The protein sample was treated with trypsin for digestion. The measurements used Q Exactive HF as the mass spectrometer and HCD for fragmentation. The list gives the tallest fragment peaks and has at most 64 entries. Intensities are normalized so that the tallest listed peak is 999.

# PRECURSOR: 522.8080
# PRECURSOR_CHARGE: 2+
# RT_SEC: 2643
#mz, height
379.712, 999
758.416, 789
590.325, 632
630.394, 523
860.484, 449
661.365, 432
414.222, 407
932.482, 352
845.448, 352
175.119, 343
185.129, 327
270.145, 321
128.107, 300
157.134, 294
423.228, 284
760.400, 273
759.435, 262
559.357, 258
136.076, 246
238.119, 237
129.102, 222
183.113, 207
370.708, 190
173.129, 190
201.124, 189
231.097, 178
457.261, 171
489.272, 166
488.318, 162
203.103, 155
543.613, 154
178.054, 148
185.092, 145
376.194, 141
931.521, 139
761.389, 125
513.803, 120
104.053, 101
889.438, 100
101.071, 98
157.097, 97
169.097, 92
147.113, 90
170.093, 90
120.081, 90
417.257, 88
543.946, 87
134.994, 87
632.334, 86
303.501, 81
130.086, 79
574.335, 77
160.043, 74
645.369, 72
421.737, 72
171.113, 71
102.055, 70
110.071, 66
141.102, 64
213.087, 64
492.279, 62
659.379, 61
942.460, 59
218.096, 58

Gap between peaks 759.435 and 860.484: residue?
The spacing comes out at 101.049. That corresponds to threonine (T), residue mass 101.048.

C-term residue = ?
Arginine, i.e. R.

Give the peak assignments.
mz,ion
102.055,imm E
157.134,a2
175.119,y1
185.129,b2
421.737,y8-H2O++
457.261,y9-H2O++
488.318,y4
513.803,p-H2O++
559.357,y5
630.394,y6
759.435,y7
860.484,y8
931.521,y9

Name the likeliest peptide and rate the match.
LATEAASLIR
Match confidence: 99%
Likely also present: LSSPATLNSR, charge 2, m/z 523.29; its peaks: b2 201.124, y3 376.194, y5 590.325, y6 661.365, y7 758.416, y8 845.448, y9 932.482